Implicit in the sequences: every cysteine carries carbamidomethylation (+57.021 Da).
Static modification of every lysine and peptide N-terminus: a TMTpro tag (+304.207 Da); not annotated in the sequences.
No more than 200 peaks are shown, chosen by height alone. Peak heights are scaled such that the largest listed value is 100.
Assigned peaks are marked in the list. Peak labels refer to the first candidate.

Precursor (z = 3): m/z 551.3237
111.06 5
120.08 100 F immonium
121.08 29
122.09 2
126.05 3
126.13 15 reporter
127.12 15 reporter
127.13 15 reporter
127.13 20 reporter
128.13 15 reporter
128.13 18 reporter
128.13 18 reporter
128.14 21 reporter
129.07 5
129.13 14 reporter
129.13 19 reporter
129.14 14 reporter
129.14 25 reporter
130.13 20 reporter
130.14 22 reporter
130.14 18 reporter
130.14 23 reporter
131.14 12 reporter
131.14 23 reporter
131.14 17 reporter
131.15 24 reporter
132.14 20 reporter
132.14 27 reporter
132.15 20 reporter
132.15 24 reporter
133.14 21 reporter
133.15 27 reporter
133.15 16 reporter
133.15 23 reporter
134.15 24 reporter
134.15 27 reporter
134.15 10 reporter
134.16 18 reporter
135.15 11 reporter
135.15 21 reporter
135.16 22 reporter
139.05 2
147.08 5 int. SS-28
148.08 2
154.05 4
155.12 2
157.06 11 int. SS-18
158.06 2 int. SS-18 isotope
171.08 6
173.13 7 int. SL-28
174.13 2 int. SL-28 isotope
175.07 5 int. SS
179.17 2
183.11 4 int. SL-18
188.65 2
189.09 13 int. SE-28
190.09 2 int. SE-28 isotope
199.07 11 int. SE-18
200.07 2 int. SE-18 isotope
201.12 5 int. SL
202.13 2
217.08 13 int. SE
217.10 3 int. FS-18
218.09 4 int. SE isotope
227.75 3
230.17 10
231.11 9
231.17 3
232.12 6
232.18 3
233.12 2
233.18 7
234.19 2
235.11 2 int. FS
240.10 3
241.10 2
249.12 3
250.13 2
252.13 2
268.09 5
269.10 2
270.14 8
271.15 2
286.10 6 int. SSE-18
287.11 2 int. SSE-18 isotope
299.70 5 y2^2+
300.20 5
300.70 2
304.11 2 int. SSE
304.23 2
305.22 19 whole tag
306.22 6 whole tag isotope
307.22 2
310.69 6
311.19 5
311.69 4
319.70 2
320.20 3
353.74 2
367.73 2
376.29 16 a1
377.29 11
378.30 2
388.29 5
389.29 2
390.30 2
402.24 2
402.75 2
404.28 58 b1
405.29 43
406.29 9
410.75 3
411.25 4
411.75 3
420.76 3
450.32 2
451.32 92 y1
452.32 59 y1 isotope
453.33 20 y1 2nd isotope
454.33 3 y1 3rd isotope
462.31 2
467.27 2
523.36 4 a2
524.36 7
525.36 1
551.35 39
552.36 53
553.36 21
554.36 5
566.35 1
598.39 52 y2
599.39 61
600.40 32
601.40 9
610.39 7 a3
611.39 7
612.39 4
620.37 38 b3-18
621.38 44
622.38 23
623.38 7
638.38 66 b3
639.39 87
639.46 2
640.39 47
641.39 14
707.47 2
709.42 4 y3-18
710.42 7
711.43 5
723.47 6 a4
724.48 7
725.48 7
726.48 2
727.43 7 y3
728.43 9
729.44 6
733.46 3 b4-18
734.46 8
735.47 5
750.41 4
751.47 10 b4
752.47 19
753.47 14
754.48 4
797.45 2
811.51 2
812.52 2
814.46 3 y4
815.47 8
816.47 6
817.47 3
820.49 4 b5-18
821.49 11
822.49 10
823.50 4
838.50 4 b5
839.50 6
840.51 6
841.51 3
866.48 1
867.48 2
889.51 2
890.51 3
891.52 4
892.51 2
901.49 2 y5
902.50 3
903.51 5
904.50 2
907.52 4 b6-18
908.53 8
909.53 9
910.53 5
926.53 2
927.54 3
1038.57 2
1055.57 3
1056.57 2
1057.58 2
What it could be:
1. VFSLSSEFK (99%)
Modifications: only the fixed ones
Formula: C65[13C]14H124N12[15N]4O21
Calculated mass: 1650.9478 Da
Precursor mass error: +0.9 ppm
Share of listed intensity explained: 59%
Cleavages seen: 7 of 8
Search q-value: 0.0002
Species: Homo sapiens
Observed mass: 1650.949 Da

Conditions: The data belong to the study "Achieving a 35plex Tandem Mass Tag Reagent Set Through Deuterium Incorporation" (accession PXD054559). The material is from Homo sapiens. The sample: material: cells. Digestion: trypsin. Peptides were fragmented with HCD.